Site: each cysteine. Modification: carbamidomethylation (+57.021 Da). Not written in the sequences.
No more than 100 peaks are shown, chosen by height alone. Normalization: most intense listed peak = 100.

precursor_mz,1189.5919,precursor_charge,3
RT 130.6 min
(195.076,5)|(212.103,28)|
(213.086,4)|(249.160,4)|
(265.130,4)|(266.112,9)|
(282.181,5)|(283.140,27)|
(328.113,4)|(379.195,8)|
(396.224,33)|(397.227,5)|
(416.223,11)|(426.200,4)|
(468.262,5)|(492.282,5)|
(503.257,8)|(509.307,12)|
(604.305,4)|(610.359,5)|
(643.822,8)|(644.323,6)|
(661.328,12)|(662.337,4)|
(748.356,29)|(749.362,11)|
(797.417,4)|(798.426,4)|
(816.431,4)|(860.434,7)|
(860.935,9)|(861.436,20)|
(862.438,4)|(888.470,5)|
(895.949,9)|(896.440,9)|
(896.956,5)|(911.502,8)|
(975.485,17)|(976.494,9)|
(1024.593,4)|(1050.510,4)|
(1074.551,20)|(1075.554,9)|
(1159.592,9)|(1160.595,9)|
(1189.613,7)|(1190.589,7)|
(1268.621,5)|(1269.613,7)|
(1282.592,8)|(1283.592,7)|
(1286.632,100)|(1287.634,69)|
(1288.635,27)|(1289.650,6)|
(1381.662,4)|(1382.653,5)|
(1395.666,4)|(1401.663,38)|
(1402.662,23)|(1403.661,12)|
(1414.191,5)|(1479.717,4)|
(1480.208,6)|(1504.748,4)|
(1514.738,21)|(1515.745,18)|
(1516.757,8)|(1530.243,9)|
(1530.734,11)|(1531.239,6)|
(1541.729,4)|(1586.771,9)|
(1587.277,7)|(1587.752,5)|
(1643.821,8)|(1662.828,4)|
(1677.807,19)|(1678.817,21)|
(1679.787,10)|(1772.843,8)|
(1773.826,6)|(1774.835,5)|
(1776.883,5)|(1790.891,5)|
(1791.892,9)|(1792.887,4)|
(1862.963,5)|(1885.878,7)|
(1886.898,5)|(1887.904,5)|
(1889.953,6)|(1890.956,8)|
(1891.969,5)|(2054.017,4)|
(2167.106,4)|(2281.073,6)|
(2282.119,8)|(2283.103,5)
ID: NPALITMFDRPTFSAGAVYIDPDVNISGTSPSGR (confidence 99%)
Calculated monoisotopic mass: 3565.7511 Da
Matched intensity: 76%
Bond coverage: 23 of 33
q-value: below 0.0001
Protein match: Long-chain fatty acid transport protein (fadL, Q8XCN6)
Labelled peaks:
| m/z | ion |
|---|---|
| 416.223 | y4 |
| 503.257 | y5 |
| 604.305 | y6 |
| 661.328 | y7 |
| 748.356 | y8 |
| 861.436 | y9 |
| 975.485 | y10 |
| 1074.551 | y11 |
| 1286.632 | y13 |
| 643.822 | y13²⁺ |
| 1401.663 | y14 |
| 1514.738 | y15 |
| 1677.807 | y16 |
| 1776.883 | y17 |
| 212.103 | b2 |
| 283.140 | b3 |
| 396.224 | b4 |
| 509.307 | b5 |
| 610.359 | b6 |
| 888.470 | b8 |
| 1159.592 | b10 |
| 1504.748 | b13 |
| 1662.828 | b15 |
| 860.434 | b16²⁺ |
| 1790.891 | b17 |
| 895.949 | b17²⁺ |
| 1889.953 | b18 |
| 1268.621 | y13-H2O |
| 1269.613 | y13-NH3 |
| 195.076 | b2-NH3 |
| 265.130 | b3-H2O |
| 266.112 | b3-NH3 |
| 379.195 | b4-NH3 |
| 492.282 | b5-NH3 |
| 213.086 | int(DP) |
| 282.181 | int(PAL) |
| 328.113 | int(DPD) |
| 426.200 | int(PDVN) |
| 397.227 | b4 13C |
| 644.323 | y13²⁺ 13C |
| 662.337 | y7 13C |
| 749.362 | y8 13C |
| 860.935 | b16²⁺ 13C |
| 862.438 | y9 13C |
| 976.494 | y10 13C |
| 1075.554 | y11 13C |
| 1160.595 | b10 13C |
| 1287.634 | y13 13C |
| 1288.635 | y13 13C2 |
| 1289.650 | y13 13C3 |
| 1402.662 | y14 13C |
| 1403.661 | y14 13C2 |
| 1515.745 | y15 13C |
| 1516.757 | y15 13C2 |
| 1678.817 | y16 13C |
| 1791.892 | b17 13C |
| 1792.887 | b17 13C2 |
| 1890.956 | b18 13C |
| 1891.969 | b18 13C2 |

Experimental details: Sample conditions: organism: Bdellovibrio bacteriovorus; material: cells; extract: whole cell extract; method: Q Exactive, HCD, 120 min gradient. Peptides were generated by digestion with trypsin. Method used for fragmentation: HCD.